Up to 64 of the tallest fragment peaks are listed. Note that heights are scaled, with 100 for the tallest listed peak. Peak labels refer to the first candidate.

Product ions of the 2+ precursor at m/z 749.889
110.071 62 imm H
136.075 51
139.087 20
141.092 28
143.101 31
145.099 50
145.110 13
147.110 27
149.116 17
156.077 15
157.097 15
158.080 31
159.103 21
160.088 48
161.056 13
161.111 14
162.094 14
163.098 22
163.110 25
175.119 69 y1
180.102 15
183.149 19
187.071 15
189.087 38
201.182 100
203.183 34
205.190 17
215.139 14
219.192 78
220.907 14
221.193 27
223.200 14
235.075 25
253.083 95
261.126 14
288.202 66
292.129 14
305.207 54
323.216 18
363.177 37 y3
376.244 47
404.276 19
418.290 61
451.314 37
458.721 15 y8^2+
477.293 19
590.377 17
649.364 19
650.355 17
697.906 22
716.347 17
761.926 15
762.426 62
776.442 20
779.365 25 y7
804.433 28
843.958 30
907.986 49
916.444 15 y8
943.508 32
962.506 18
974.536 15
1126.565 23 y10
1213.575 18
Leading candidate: TGLTPLHSITDGMR
Confidence: weak
Next best: none close
Neutral mass: 1497.763 Da

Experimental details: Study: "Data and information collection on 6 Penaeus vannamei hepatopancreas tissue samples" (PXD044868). Sampled organism(s): Penaeus vannamei. The sample: material: hepatopancreas; treatment: white spot syndrome virus infection; time: 12 h post infection. The digest was prepared with trypsin. MS instrument: Q Exactive HF.